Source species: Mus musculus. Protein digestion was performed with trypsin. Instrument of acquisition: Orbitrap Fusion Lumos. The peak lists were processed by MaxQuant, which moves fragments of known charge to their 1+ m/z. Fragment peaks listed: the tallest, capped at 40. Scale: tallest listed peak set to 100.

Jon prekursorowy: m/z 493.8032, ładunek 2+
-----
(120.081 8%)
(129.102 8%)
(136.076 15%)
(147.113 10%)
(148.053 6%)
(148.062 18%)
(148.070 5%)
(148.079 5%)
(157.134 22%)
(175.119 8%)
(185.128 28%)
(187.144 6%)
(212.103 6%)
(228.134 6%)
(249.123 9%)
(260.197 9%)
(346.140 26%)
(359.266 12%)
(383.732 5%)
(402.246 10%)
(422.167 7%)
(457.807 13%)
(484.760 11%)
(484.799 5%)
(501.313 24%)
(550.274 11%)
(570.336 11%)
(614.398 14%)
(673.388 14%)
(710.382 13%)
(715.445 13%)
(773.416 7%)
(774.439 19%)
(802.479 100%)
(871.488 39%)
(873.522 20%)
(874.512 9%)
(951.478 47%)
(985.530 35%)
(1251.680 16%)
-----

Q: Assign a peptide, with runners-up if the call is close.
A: LASTLVQVR
Confidence in the match: confident

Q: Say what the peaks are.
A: 157.134: a2+, 175.119: y1+, 185.128: b2+, 402.246: y3+, 484.799: precursor-H2O++, 501.313: y4+, 614.398: y5+, 715.445: y6+, 802.479: y7+, 873.522: y8+